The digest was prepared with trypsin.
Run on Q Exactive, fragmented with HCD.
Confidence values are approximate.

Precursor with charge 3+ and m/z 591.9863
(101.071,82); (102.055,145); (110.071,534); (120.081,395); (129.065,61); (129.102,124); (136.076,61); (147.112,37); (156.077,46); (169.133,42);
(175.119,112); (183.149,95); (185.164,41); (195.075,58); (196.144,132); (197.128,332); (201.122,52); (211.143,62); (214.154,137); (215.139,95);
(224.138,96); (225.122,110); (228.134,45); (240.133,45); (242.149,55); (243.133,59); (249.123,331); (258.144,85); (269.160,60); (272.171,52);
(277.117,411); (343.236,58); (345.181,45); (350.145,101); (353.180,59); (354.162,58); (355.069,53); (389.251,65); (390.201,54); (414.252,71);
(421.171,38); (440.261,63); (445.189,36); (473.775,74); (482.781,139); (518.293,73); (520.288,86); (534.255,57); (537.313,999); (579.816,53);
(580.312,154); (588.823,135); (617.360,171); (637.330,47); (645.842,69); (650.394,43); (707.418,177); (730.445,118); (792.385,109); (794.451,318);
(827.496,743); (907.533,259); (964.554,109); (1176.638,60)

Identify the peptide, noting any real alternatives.
QLEINPDHPIVETLR - 99%

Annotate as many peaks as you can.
{"175.12": "y1", "389.25": "y3", "518.29": "y4", "617.36": "y5", "730.45": "y6", "827.50": "y7", "414.25": "y7++", "964.55": "y8", "482.78": "y8++", "1176.64": "y10", "588.82": "y10++", "645.84": "y11++", "242.15": "b2", "473.78": "y8-H2O++", "579.82": "y10-H2O++", "637.33": "y11-NH3++", "224.14": "b2-H2O", "225.12": "b2-NH3", "353.18": "b3-H2O", "354.16": "b3-NH3", "580.31": "b5-H2O", "792.39": "b7-H2O", "101.07": "a1", "214.15": "a2", "350.15": "int(PDH)", "102.06": "imm. E", "110.07": "imm. H"}

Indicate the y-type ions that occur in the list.
y1, y3, y4, y5, y6, y7, y8, y10 and y11.